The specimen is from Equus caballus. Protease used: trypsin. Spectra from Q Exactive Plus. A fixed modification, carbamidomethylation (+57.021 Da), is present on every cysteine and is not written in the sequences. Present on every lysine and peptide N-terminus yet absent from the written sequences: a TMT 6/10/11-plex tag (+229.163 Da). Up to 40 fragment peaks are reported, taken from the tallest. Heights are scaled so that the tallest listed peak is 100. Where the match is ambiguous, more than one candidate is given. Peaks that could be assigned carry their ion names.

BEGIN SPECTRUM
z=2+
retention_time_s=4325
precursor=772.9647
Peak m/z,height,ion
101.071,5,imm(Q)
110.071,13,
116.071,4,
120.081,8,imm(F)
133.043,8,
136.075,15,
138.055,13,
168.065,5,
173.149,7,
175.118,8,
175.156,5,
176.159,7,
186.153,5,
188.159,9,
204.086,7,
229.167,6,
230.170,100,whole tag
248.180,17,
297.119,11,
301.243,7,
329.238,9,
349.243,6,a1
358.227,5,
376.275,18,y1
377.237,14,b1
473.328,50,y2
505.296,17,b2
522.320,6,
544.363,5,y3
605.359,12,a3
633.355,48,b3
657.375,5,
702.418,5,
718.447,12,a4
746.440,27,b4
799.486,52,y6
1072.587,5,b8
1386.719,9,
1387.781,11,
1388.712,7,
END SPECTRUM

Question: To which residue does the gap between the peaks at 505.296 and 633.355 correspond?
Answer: For a gap of 128.059, the match is glutamine (Q), with residue mass 128.059.

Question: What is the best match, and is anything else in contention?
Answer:
  FQQIPGTAPK	very strong, 99%

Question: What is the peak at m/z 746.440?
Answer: m/z 746.440 is labelled b4, which refers to the first 4 residues (FQQI), charge 1+.

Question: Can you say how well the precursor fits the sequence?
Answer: Taking 772.9637 as the calculated m/z, the error equals +1.3 ppm.

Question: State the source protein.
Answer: Ig-like domain-containing protein (A0A5F5PJ00), residues 45 to 54 (not unique: other genes encoding it, 3).

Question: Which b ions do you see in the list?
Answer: b1, b2, b3, b4 and b8.